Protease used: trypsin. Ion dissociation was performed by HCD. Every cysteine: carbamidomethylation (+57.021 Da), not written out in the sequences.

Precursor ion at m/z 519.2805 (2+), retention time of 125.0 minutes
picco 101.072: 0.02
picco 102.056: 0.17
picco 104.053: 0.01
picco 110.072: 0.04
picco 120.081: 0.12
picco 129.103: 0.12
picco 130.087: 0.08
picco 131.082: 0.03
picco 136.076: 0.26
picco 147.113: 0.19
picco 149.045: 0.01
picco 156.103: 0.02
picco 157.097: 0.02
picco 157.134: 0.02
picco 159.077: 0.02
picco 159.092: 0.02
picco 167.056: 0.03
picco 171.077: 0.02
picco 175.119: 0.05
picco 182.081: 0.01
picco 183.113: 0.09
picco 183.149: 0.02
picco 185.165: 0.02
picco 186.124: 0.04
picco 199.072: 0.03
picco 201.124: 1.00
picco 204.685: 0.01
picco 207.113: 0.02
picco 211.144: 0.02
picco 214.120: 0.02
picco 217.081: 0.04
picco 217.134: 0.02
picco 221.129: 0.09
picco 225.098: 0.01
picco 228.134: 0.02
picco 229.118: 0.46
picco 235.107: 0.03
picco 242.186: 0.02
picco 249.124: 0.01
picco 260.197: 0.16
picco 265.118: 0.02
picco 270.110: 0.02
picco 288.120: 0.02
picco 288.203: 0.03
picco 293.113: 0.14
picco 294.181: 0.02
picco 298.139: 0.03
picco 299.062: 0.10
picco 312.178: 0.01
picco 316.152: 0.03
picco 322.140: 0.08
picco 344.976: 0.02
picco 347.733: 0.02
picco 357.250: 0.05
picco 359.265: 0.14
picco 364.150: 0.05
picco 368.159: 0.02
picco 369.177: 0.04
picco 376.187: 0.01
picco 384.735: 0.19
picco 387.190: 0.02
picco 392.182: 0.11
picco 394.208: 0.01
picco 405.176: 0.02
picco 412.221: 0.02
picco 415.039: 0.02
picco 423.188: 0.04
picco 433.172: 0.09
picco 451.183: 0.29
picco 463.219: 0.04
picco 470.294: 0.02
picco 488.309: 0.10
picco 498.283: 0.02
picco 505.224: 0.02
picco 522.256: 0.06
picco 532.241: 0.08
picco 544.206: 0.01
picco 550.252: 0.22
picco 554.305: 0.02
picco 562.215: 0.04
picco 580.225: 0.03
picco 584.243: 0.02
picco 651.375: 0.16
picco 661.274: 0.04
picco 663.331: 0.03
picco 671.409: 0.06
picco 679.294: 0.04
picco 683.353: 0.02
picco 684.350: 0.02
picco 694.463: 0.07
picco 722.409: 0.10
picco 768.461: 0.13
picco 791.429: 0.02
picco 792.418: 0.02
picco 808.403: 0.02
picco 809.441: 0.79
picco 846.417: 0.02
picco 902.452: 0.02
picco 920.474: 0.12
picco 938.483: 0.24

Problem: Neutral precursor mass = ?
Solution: M = (m/z − 1.00728) × 2 = 1036.546 Da.

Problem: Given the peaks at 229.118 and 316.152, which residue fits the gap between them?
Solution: The step is 87.034; serine (S) has residue mass 87.032 and matches it.

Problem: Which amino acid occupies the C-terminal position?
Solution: Lysine, i.e. K.

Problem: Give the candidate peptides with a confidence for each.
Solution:
1. VESAYEVIK - 99%

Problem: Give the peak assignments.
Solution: 102.056 imm. E | 129.103 y1-H2O+ | 130.087 y1-NH3+ | 131.082 internal SA-CO | 136.076 imm. Y | 147.113 y1+ | 159.077 internal SA | 199.072 internal ES-H2O | 201.124 a2+ | 207.113 internal AY-CO | 217.081 internal ES | 229.118 b2+ | 235.107 internal AY | 242.186 y2-H2O+ | 260.197 y2+ | 265.118 internal YE-CO | 270.110 internal ESA-H2O | 288.120 internal ESA | 293.113 internal YE | 298.139 b3-H2O+ | 316.152 b3+ | 322.140 internal SAY | 359.265 y3+ | 364.150 internal AYE | 369.177 b4-H2O+ | 387.190 b4+ | 392.182 internal YEV | 451.183 internal ESAY | 463.219 internal AYEV | 470.294 y4-H2O+ | 488.309 y4+ | 522.256 a5+ | 532.241 b5-H2O+ | 550.252 b5+ | 651.375 y5+ | 679.294 b6+ | 722.409 y6+ | 791.429 y7-H2O+ | 792.418 y7-NH3+ | 809.441 y7+ | 920.474 y8-H2O+ | 938.483 y8+

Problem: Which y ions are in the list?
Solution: y1, y2, y3, y4, y5, y6, y7 and y8.

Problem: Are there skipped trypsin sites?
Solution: Count: 0.